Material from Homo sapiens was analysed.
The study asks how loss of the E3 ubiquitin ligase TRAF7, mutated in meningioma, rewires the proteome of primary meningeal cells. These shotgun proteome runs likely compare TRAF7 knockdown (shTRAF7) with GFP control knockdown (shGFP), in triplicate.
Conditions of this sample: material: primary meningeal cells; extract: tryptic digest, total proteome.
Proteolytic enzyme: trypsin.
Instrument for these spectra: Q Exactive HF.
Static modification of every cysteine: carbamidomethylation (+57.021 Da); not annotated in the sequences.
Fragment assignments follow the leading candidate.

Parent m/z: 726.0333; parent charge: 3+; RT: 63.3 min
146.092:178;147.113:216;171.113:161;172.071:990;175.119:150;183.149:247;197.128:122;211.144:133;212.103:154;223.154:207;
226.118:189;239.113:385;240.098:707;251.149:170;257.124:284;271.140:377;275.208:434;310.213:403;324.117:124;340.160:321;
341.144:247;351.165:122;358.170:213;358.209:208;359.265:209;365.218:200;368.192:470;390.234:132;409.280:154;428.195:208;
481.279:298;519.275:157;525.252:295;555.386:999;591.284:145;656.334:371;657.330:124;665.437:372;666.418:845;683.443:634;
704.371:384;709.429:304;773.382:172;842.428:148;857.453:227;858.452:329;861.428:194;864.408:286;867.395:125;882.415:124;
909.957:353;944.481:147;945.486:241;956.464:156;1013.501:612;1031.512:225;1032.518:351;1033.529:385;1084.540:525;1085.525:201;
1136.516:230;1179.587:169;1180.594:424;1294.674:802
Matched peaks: 147.113: y1, 275.208: y2, 390.234: y3, 519.275: y4, 656.334: y5, 842.428: y7, 956.464: y8, 1013.501: y9, 1084.540: y10, 1294.674: y12, 861.428: y16++, 909.957: y17++, 257.124: b2, 358.170: b3, 882.415: b8, 1180.594: y11-NH3, 239.113: b2-H2O, 240.098: b2-NH3, 340.160: b3-H2O, 341.144: b3-NH3, 591.284: b6-H2O, 704.371: b7-H2O, 864.408: b8-H2O, 365.218: internal-PPGL, 428.195: internal-PGLC, 525.252: internal-PPGLC
Candidate: QQTPPGLCPLAGNSVHEDKK
Confidence in the match: near certain, 99%
Molecular formula: C92H150N28O31S | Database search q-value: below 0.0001 | Protein: Oligoribonuclease, mitochondrial (REXO2, Q9Y3B8) | Protein positions: 130-149 | Measured neutral mass: 2175.078 Da | Stretches of unproven order: P5-C8, P9-L10, S14-V15